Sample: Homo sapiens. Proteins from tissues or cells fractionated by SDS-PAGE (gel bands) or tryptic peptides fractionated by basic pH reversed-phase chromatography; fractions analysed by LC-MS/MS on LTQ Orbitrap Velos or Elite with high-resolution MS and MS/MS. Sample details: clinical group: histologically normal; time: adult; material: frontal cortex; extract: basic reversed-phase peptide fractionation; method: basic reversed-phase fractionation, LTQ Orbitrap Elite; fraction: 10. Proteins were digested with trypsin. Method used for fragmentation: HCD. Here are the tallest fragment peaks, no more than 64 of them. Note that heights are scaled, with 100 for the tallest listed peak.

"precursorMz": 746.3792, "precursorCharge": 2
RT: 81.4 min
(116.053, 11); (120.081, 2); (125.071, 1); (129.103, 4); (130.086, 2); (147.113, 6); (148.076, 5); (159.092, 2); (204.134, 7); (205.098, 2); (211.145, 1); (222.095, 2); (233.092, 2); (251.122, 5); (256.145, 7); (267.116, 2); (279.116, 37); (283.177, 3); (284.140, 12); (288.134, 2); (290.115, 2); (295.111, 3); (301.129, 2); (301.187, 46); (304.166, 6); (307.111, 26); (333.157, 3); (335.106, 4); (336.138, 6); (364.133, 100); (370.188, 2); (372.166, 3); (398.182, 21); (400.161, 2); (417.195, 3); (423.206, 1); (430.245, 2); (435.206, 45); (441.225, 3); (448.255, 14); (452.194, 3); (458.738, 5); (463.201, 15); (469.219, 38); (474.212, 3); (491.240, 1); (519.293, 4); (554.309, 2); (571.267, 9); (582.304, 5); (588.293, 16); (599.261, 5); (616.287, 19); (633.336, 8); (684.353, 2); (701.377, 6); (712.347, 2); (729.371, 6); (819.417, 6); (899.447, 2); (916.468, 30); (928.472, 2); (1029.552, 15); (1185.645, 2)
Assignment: Q(deam)YGIIPWNAFPGK
Estimated confidence: 85%
Other possibilities: nothing close
Chemical formula: C73H102N16O18 | Theoretical neutral mass: 1490.7558 Da | Precursor mass error: -8.0 ppm | Intensity explained: 39% | From protein: Neuronal membrane glycoprotein M6-b (GPM6B, Q13491) | Measured neutral mass: 1490.744 Da
Explained peaks:
| m/z | ion |
|---|---|
| 301.187 | y3 |
| 469.219 | int(PWNA) |
| 916.468 | y8 |
| 398.182 | int(PWN) |
| 616.287 | int(PWNAF) |
| 1029.552 | y9 |
| 448.255 | y4 |
| 633.336 | y6 |
| 204.134 | y2 |
| 819.417 | y7 |
| 147.113 | y1 |
| 458.738 | y8^2+ |
| 519.293 | y5 |
| 129.103 | y1-H2O |
| 372.166 | int(WNA) |
| 333.157 | int(NAF) |
| 283.177 | y3-H2O |
| 120.081 | immonium F |
| 899.447 | y8-NH3 |
| 159.092 | immonium W |
| 430.245 | y4-H2O |
| 130.086 | y1-NH3 |